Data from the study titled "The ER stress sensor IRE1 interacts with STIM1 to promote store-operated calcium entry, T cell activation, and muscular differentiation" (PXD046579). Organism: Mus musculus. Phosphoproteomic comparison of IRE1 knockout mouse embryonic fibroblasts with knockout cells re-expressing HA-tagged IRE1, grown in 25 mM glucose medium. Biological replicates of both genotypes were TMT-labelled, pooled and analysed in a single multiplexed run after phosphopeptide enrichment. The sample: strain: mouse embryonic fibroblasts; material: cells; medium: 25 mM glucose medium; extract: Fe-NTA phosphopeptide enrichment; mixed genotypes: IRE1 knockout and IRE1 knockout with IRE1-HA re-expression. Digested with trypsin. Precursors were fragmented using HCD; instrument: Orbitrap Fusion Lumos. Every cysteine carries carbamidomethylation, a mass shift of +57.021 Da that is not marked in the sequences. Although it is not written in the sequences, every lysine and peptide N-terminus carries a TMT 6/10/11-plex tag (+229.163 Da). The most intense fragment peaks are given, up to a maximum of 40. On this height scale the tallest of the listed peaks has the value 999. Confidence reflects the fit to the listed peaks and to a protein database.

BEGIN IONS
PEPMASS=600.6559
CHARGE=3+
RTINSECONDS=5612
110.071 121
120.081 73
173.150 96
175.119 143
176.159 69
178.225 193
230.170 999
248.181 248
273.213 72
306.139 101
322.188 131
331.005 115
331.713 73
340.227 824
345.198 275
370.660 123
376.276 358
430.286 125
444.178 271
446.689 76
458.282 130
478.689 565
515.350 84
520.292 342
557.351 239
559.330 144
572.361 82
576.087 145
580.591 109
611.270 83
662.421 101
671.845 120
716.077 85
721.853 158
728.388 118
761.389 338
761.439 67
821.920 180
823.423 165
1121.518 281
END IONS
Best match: DITSDTSGDFRK [very strong]
Modified residues: only the fixed ones
Elemental formula: C71[13C]8H128N18[15N]2O27
Theoretical neutral mass: 1798.9467 Da
Precursor error: -0.5 ppm
Explained intensity: 55%
Source protein: Annexin A1 (Anxa1, P10107)
Protein's organism: Mus musculus
Precursor neutral mass: 1798.946 Da
Residues whose order the peaks leave open: S4-D5, T6-D9, F10-R11
Labelled peaks:
imm(F)	120.08
cleaved tag	230.17
y3-NH3 2+	331.71
y3 2+	340.23
b1	345.20
y1	376.28
a2	430.29
b2	458.28
y2-NH3	515.35
y7 2+	520.29
b3	559.33
y3-NH3	662.42
y10 2+	671.85
y11 2+	728.39
b5	761.39
b9	1121.52